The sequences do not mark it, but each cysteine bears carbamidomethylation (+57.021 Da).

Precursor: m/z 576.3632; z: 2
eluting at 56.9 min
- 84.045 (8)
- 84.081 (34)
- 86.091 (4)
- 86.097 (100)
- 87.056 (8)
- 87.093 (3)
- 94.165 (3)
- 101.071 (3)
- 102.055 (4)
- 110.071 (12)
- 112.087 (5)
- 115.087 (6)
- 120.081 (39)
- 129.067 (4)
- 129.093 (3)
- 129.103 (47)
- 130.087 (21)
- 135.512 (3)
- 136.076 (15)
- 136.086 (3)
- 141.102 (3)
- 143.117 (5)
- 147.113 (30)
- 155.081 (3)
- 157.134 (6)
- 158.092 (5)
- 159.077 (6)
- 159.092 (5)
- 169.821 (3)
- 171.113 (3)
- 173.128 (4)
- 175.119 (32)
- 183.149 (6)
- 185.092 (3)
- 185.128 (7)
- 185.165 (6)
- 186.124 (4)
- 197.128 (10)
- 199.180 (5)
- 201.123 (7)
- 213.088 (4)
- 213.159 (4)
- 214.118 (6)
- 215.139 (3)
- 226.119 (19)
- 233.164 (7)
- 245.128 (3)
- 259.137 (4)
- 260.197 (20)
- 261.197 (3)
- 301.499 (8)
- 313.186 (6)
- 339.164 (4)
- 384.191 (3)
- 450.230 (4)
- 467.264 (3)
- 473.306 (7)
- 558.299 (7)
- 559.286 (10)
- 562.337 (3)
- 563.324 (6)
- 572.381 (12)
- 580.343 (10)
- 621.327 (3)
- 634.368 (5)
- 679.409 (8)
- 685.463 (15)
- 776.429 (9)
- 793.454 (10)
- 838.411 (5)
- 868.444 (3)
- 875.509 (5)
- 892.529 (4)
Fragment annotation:
147.113	y(1)+ +K
260.197	y(2)+ +L
473.306	y(4)+ +NV
572.381	y(5)+ +V
685.463	y(6)+ +L
339.164	b(3)+ +[Gln->pyro-Glu]-QLN
467.264	b(4)+ +K
580.343	b(5)+ +L
679.409	b(6)+ +V
793.454	b(7)+ +N
892.529	b(8)+ +V
129.103	y(1)-H2O+
130.087	y(1)-NH3+
450.230	b(4)-NH3+
562.337	b(5)-H2O+
563.324	b(5)-NH3+
776.429	b(7)-NH3+
875.509	b(8)-NH3+
84.045	a(1)+
197.128	a(2)+
185.165	int(LV-CO)
186.124	int(VN-CO)
213.159	int(LV)
214.118	int(VN)
313.186	int(VNV)
84.081	immonium K-NH3
86.097	immonium L/I
87.056	immonium N
101.071	immonium Q
Plausible peptides:
- [Gln->pyro-Glu]-QLNKLVNVLK, 0.99
Modifications: cyclisation to pyroglutamate on the N-terminus
Elemental formula: C53H94N14O14
Calculated monoisotopic mass: 1150.7074 Da
Bond coverage: 7 of 9
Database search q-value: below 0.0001
Protein: Acetolactate synthase small subunit (ilvN, A0ABY6ICI3)
Organism: Streptomyces peucetius
Order not fixed by the main ion series: Q1-N3

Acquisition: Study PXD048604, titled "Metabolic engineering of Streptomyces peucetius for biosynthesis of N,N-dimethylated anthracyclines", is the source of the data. This sample is of Streptomyces peucetius subsp. caesius origin. Protease used: trypsin. Instrument = Q Exactive HF; fragmentation = HCD.